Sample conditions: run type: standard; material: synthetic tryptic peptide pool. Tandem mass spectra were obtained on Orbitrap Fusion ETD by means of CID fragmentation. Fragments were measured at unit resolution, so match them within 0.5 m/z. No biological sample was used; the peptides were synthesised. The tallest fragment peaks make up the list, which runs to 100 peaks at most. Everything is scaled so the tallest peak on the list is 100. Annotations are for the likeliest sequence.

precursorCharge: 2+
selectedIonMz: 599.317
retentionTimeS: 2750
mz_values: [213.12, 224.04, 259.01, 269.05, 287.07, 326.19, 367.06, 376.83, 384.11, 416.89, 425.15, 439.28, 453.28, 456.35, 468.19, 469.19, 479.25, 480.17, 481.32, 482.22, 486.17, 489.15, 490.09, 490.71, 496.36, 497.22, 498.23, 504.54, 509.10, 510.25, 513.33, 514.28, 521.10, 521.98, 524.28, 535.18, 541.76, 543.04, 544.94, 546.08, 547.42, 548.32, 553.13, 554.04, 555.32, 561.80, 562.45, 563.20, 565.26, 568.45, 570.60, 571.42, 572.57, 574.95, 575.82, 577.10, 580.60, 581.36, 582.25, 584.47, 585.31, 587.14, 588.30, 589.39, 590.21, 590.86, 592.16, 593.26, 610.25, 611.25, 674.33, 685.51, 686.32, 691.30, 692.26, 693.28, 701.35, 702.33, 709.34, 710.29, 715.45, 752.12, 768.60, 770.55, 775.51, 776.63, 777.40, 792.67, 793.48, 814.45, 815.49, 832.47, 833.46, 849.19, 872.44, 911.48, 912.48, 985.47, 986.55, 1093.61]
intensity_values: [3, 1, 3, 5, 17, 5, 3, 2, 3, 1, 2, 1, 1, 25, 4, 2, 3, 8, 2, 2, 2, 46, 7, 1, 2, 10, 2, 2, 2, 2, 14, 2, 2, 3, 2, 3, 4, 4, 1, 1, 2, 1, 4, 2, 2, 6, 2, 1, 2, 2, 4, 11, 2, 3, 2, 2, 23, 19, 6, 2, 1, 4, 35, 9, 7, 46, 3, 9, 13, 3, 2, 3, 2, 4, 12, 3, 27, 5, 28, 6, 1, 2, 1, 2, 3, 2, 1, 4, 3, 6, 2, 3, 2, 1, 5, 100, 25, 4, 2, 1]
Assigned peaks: 213.12 -> y2 | 326.19 -> y3 | 489.15 -> y4 | 588.30 -> y5 | 701.35 -> y6 | 814.45 -> y7 | 911.48 -> y8 | 456.35 -> y8++ | 513.33 -> y9++ | 541.76 -> y10++ | 287.07 -> b3 | 384.11 -> b4 | 497.22 -> b5 | 610.25 -> b6 | 709.34 -> b7 | 872.44 -> b8 | 985.47 -> b9 | 269.05 -> b3-H2O | 367.06 -> b4-NH3 | 479.25 -> b5-H2O | 480.17 -> b5-NH3 | 593.26 -> b6-NH3 | 691.30 -> b7-H2O | 692.26 -> b7-NH3 | 259.01 -> a3 | 481.32 -> b5-NH3 13C | 490.09 -> y4 13C | 498.23 -> b5 13C | 589.39 -> y5 13C | 611.25 -> b6 13C | 693.28 -> b7-NH3 13C | 702.33 -> y6 13C | 710.29 -> b7 13C | 815.49 -> y7 13C | 912.48 -> y8 13C | 986.55 -> b9 13C
Candidates:
1. DGNPIIVYLHG: confident
Modifications: none; Monoisotopic mass: 1196.6190 Da; Explained intensity: 66%; Backbone bonds with an ion: 9 of 10; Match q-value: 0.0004; Cleavage: one end was not made by the enzyme; Order taken from the database: H10-G11